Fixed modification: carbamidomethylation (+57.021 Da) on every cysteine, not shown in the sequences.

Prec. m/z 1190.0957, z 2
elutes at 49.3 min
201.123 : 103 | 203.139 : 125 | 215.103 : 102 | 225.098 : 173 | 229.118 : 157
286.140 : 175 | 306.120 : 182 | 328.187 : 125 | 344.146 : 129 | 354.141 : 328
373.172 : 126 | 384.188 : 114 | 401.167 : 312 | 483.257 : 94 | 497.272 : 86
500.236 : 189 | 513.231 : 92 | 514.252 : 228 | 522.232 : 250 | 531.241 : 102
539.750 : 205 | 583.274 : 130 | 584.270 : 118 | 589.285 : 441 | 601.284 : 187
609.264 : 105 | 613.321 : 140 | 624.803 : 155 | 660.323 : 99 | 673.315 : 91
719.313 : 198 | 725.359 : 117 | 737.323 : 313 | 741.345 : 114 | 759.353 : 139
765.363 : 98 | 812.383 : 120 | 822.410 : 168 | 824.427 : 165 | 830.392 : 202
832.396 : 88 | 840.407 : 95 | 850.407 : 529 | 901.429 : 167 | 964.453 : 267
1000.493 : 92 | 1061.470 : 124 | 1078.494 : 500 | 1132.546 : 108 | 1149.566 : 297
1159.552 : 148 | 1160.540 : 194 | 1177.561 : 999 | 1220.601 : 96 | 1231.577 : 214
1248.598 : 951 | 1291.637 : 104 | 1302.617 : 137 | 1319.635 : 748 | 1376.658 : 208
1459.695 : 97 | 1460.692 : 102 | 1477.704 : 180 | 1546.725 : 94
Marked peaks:
b6	719.31
y16-NH3++	822.41
b7	832.40
b10	1160.54
b11	1231.58
b13	1460.69
Candidate peptides:
* QIENM(+15.99)SILTNAQTTNVKGDGTK (uncertain, 60%)
Observed mass: 2378.177 Da

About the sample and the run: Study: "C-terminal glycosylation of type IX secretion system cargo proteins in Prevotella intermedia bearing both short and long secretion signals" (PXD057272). Organism(s): Prevotella intermedia ATCC 25611 = DSM 20706. Sample details: strain: ATCC 25611; medium: brain-heart infusion and tryptic soy broth with hemin, vitamin K and cysteine; time: 24 h growth. Digested with trypsin. Analysis was carried out on Orbitrap Fusion Lumos.